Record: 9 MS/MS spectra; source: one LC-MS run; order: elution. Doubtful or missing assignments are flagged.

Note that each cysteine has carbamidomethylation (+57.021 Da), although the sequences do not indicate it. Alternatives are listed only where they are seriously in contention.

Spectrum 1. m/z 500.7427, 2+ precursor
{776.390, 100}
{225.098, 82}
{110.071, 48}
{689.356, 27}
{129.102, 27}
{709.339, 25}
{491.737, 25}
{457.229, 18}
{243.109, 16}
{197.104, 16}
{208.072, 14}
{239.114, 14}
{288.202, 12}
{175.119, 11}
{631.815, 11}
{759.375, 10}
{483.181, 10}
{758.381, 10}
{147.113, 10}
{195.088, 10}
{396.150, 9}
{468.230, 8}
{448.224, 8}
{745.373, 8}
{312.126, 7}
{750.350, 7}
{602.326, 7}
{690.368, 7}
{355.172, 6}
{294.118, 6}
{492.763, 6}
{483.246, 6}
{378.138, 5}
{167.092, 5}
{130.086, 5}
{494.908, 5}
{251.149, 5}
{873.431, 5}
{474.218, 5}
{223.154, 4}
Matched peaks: none
Possible identities: no reliable match

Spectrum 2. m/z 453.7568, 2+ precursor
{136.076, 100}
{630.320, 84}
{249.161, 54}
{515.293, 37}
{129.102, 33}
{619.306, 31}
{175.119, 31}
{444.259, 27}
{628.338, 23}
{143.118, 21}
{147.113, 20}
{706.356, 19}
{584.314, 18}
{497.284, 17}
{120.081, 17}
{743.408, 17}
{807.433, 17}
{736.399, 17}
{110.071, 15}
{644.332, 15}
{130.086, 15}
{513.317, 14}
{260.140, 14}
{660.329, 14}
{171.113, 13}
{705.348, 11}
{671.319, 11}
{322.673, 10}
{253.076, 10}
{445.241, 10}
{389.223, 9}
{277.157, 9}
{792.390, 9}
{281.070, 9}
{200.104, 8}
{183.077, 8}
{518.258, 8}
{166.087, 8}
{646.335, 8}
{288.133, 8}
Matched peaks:
- 147.113: y1+ +K
- 736.399: y6+
- 807.433: y7+ +A
- 171.113: b2+ +VA
- 129.102: y1-H2O+
- 130.086: y1-NH3+
- 143.118: a2+
- 445.241: precursor-NH3++
- 136.076: immonium Y
Possible identities: {"VAALQNYK": "60%", "VAGFSVQAK": "15%"}

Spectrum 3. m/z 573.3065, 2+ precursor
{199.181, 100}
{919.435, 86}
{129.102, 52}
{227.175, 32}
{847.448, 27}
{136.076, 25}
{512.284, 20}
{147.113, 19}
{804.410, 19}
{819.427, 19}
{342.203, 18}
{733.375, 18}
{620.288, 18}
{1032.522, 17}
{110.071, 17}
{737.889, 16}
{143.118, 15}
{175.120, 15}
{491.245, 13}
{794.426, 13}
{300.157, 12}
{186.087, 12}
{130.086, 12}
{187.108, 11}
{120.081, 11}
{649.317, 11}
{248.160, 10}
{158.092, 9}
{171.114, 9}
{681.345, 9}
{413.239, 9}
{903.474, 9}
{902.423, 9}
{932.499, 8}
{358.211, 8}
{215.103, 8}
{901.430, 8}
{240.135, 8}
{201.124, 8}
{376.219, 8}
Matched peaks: none
Possible identities: no confident match

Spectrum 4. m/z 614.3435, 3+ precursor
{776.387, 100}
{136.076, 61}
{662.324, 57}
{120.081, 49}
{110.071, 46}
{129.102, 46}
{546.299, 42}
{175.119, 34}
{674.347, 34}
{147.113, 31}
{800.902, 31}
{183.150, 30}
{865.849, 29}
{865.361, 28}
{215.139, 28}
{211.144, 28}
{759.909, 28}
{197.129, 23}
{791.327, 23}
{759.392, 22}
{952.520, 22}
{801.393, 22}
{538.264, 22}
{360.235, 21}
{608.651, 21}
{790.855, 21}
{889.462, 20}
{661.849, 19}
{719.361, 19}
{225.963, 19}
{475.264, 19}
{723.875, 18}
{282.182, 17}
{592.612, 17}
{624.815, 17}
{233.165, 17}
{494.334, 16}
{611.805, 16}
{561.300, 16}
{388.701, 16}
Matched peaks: none
Possible identities: unidentified

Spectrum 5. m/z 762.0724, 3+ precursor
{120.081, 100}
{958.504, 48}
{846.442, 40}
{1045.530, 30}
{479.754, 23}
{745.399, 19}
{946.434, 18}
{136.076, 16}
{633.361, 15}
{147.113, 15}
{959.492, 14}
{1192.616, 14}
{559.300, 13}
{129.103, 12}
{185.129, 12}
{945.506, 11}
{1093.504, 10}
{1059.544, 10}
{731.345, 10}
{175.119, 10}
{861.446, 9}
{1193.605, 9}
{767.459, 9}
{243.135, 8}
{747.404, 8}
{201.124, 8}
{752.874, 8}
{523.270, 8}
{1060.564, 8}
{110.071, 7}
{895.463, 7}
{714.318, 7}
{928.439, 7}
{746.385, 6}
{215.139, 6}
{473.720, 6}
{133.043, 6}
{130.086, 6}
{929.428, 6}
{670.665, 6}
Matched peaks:
- 175.119: y1+ +R
- 559.300: y4+ +QQQ
- 745.399: y6+ +SV
- 846.442: y7+ +T
- 945.506: y8+ +V
- 1059.544: y9+ +N
- 185.129: b2+ +IA
- 767.459: b8+
- 133.043: immonium C(cam)
Possible identities: {"IALEALGVLCNANVTSVQQQR": "90%"}
PTMs: only the fixed ones; Precursor error: -2.2 ppm; Share of listed intensity explained: 22%
Probable second peptide in the scan: QVM[Oxidation]DQITGGFFSPNNPELFK, 3+, precursor 762.37. Ions: y1+ 147.113, y5+ 633.361, y6+ 747.404, y7+ 861.446, b9+ 946.434, y8+ 958.504, y9+ 1045.530, b10+ 1093.504

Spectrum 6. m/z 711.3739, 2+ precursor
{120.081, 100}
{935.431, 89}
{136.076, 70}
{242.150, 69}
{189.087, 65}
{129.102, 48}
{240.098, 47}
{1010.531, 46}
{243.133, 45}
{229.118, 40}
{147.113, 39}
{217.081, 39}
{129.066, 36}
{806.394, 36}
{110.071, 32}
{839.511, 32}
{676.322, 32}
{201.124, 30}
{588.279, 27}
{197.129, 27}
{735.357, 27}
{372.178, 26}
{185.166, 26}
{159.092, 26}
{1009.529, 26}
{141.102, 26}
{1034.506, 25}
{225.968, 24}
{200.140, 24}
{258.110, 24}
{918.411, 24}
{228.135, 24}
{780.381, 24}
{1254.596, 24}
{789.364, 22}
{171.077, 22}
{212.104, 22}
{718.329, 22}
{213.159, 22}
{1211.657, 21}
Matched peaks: none
Possible identities: no confident match

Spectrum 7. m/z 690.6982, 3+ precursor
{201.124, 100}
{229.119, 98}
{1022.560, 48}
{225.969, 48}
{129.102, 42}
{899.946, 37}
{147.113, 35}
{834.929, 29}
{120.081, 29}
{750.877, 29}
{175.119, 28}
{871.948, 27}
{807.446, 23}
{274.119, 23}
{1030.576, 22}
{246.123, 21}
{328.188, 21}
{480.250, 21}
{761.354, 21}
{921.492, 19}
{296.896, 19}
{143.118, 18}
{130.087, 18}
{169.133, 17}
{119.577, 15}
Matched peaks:
- 147.113: y1+ +K
- 1022.560: y9+
- 750.877: y13++
- 807.446: y14++ +L
- 871.948: y15++ +E
- 921.492: y16++ +V
- 229.119: b2+ +DL
- 328.188: b3+ +V
- 129.102: y1-H2O+
- 130.087: y1-NH3+
- 201.124: a2+
Possible identities: {"DLVELSDLYPHDISNVLK": "90%"}
PTMs: none; Precursor error: +2.3 ppm; Share of listed intensity explained: 57%

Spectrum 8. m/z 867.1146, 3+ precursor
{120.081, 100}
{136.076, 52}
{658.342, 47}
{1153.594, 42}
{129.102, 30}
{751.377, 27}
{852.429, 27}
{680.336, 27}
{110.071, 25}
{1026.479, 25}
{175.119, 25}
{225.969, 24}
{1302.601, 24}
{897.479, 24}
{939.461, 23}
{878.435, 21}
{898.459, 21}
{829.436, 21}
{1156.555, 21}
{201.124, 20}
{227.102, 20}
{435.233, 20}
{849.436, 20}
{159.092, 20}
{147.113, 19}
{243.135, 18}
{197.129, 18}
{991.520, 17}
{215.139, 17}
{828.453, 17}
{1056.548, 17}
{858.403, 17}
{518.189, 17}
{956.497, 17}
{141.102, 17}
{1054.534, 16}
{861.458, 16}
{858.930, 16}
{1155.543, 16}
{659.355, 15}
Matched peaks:
- 147.113: y1+ +K
- 658.342: y6+
- 828.453: y8+ +AV
- 1056.548: y10+ +EV
- 1153.594: y11+ +P
- 991.520: y19++
- 243.135: b2+ +LE
- 129.102: y1-H2O+
- 897.479: b8-H2O+
- 215.139: a2+
- 120.081: immonium F
Possible identities: {"LEFDIPVTFPDTAPEVAVPELDGK": "90%"}
PTMs: none; Precursor error: +4.4 ppm; Share of listed intensity explained: 36%; Organism: Scophthalmus maximus

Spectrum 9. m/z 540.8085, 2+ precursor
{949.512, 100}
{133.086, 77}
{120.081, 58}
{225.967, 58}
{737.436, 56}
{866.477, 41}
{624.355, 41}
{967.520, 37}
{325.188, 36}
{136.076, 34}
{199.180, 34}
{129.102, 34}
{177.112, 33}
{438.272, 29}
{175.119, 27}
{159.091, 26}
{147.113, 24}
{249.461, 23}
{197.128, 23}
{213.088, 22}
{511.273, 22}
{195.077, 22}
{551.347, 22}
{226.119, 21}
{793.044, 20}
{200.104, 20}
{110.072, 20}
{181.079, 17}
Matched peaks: none
Possible identities: unidentified

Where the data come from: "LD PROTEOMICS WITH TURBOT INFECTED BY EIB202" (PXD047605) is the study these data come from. Taxonomy: Scophthalmus maximus. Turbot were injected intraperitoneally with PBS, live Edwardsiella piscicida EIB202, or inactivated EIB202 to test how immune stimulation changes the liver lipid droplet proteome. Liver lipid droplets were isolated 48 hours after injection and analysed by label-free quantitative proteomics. Proteolytic enzyme: trypsin. Spectra from Q Exactive HF, fragmentation method HCD.